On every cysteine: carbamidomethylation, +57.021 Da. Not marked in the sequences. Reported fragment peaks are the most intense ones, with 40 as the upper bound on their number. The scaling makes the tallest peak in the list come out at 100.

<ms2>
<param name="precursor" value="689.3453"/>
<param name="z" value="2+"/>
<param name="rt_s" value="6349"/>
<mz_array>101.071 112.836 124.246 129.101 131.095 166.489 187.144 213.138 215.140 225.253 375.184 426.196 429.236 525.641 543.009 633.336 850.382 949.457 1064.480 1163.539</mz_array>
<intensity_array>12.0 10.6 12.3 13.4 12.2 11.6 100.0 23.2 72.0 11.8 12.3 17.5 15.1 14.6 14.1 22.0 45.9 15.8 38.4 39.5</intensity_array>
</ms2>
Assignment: TIVDVGCGIGGSSR, probability 0.90
Formula: C55H96N18O21S; Monoisotopic mass: 1376.6718 Da; Cleavages seen: 5 of 13; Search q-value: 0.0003
Peak annotations: a2 187.144 | b2 215.140 | b4 429.236 | y7 633.336 | y9 850.382 | y10 949.457 | y11 1064.480 | y12 1163.539

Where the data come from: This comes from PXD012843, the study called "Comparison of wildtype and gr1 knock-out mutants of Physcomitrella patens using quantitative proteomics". organism=Physcomitrium patens. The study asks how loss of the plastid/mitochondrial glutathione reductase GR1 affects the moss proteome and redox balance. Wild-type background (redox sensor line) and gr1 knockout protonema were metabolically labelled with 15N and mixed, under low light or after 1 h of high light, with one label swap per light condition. Recorded for this sample: material: protonema; treatment: high light; time: 1 h; mixed genotypes: wild type background (plastid roGFP2 sensor line) and gr1 knockout. Cleavage enzyme: trypsin. The instrument was Q Exactive, and the fragmentation method was HCD.